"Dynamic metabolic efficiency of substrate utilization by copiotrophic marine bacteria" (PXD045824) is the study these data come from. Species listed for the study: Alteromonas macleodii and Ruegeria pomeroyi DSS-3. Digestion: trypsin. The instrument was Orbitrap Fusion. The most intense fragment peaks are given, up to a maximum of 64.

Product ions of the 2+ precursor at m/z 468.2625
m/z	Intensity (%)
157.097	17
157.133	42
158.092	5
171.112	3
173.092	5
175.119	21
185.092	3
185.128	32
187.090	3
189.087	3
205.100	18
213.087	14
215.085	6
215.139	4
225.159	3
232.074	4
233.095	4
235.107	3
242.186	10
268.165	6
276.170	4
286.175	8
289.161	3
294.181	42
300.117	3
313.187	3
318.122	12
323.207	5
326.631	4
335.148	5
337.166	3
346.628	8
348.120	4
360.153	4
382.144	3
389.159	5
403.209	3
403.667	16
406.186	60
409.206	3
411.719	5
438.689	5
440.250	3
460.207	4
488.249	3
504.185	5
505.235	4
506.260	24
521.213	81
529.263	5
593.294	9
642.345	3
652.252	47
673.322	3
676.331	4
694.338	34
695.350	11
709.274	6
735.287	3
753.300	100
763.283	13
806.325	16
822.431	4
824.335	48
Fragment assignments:
y2 294.181
y3 409.206
y4 506.260
y5 593.294
y6 694.338
y7 822.431
y7^2+ 411.719
b2 242.186
b6 642.345
y2-H2O 276.170
y4-H2O 488.249
y6-H2O 676.331
y7-NH3^2+ 403.209
b2-NH3 225.159
Candidate: LKTSPDFK, 0.99
PTMs: none
Chemical formula: C43H70N10O13
Calculated monoisotopic mass: 934.5124 Da
Error: -2.1 ppm
Backbone bonds with an ion: 6 of 7
From protein: Oligopeptide/dipeptide ABC transporter, periplasmic substrate-binding protein (SPO3774, Q5LLZ1)
Position in protein: 113-120
Species: Ruegeria pomeroyi
Observed mass: 934.510 Da
Residues whose order the peaks leave open: F7-K8
Probable second peptide in the scan: LATMDAC[Carbamidomethyl]R [z=2] - y1 175.119, b2 185.128, b3 286.175, y2 335.148, y3 406.186, y4 521.213, y5 652.252, y6 753.300, y7 824.335